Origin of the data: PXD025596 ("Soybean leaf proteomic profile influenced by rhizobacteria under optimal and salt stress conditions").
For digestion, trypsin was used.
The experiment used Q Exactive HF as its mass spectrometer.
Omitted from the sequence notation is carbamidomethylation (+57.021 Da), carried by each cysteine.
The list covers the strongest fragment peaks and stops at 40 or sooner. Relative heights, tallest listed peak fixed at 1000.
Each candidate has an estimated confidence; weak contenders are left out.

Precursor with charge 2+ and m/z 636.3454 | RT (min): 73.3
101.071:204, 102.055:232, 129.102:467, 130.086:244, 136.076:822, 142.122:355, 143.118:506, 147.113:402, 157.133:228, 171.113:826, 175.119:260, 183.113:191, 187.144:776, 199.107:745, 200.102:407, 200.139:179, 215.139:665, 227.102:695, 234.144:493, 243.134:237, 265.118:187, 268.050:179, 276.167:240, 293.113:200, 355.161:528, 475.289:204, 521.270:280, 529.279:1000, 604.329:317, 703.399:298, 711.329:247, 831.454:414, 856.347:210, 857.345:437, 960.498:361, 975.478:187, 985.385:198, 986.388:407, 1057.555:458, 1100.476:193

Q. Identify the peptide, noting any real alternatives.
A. LTPEQVEQISK
Assignment confidence: 0.99

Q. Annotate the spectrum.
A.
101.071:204 imm(Q), 102.055:232 imm(E), 129.102:467 y1-18, 130.086:244 y1-17, 136.076:822 unknown, 142.122:355 unknown, 143.118:506 unknown, 147.113:402 y1, 157.133:228 unknown, 171.113:826 unknown, 175.119:260 unknown, 183.113:191 unknown, 187.144:776 a2, 199.107:745 unknown, 200.102:407 unknown, 200.139:179 unknown, 215.139:665 b2, 227.102:695 unknown, 234.144:493 y2, 243.134:237 unknown, 265.118:187 unknown, 268.050:179 unknown, 276.167:240 unknown, 293.113:200 unknown, 355.161:528 int(PEQ), 475.289:204 y4, 521.270:280 unknown, 529.279:1000 y9(2+), 604.329:317 y5, 703.399:298 y6, 711.329:247 int(PEQVEQ), 831.454:414 y7, 856.347:210 unknown, 857.345:437 unknown, 960.498:361 y8, 975.478:187 unknown, 985.385:198 unknown, 986.388:407 unknown, 1057.555:458 y9, 1100.476:193 unknown

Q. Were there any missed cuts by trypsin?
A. No missed sites.

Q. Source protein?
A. Inhibitor I9 domain-containing protein (LOC100777195, I1JFL5), residues 104 to 114 (shared; other genes: 1).

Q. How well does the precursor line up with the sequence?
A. The calculated value is m/z 636.3457, and the resulting error is -0.5 ppm.

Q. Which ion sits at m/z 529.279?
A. The peak at m/z 529.279 comes from y9(2+), that is, the last 9 residues (PEQVEQISK), charge 2+.